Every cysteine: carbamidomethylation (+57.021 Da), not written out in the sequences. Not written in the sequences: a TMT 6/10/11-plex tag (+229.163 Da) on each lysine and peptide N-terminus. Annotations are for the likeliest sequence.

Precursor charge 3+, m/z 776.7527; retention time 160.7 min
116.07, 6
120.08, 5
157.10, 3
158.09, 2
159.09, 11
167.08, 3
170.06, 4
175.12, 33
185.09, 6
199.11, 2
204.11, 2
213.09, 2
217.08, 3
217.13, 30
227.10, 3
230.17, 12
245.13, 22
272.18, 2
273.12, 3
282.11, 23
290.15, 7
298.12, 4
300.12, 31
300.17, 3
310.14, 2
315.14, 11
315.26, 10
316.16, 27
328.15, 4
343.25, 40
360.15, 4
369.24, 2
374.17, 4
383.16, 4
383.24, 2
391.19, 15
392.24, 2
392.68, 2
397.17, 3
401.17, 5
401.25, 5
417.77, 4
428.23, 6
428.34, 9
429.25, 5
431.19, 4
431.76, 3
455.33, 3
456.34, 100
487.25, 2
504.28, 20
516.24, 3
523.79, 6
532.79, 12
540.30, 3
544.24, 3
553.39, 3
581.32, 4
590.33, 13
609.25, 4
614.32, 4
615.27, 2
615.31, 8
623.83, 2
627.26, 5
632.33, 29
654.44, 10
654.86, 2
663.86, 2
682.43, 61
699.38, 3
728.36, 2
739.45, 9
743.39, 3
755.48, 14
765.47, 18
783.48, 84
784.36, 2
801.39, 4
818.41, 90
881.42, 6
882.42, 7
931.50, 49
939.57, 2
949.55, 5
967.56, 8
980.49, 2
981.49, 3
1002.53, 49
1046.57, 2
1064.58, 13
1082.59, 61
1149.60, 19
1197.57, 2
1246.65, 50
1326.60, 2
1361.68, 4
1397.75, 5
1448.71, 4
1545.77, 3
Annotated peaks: 175.12 -> y1; 290.15 -> y2; 391.19 -> y3; 504.28 -> y4; 632.33 -> y5; 818.41 -> y6; 931.50 -> y7; 1002.53 -> y8; 1149.60 -> y9; 1246.65 -> y10; 623.83 -> y10^2+; 1361.68 -> y11; 1448.71 -> y12; 1545.77 -> y13; 343.25 -> b1; 456.34 -> b2; 553.39 -> b3; 682.43 -> b4; 783.48 -> b5; 967.56 -> b7; 1082.59 -> b8; 1397.75 -> b11; 158.09 -> y1-NH3; 273.12 -> y2-NH3; 374.17 -> y3-NH3; 487.25 -> y4-NH3; 614.32 -> y5-H2O; 615.31 -> y5-NH3; 801.39 -> y6-NH3; 765.47 -> b5-H2O; 949.55 -> b7-H2O; 1064.58 -> b8-H2O; 315.26 -> a1; 428.34 -> a2; 654.44 -> a4; 755.48 -> a5; 939.57 -> a7; 157.10 -> int. PS-CO; 167.08 -> int. PS-H2O; 185.09 -> int. PS; 199.11 -> int. TP; 213.09 -> int. DP; 217.08 -> int. TD; 217.13 -> int. PF-CO; 227.10 -> int. PE; 245.13 -> int. PF; 272.18 -> int. IW-CO; 282.11 -> int. PSD-H2O; 300.12 -> int. PSD; 300.17 -> int. IW; 310.14 -> int. PET-H2O; 315.14 -> int. WQ; 316.16 -> int. PFA; 328.15 -> int. PET; 360.15 -> int. DPF; 397.17 -> int. PSDP; 401.17 -> int. TPSD; 428.23 -> int. IWQ; 429.25 -> int. PFAI; 431.19 -> int. DPFA; 544.24 -> int. PSDPF; 627.26 -> int. PETPSD; 743.39 -> int. PFAIWQ; 120.08 -> imm(F); 159.09 -> imm(W); 230.17 -> tag ion
Top candidate: LLPETPSDPFAIWQITDR
Probability correct: 0.99
Chemical formula: C105[13C]4H167N24[15N]O31; Theoretical neutral mass: 2327.2364 Da; Mass error: -0.1 ppm; Neutral mass: 2327.236 Da; Order not fixed by the main ion series: none

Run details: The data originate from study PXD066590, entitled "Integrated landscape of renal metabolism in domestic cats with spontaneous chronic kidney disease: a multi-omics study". Sample origin: Felis catus. Conditions of this sample: material: kidney cortex. Enzyme used for proteolysis: trypsin. What were the spectra measured on? Orbitrap Fusion Lumos.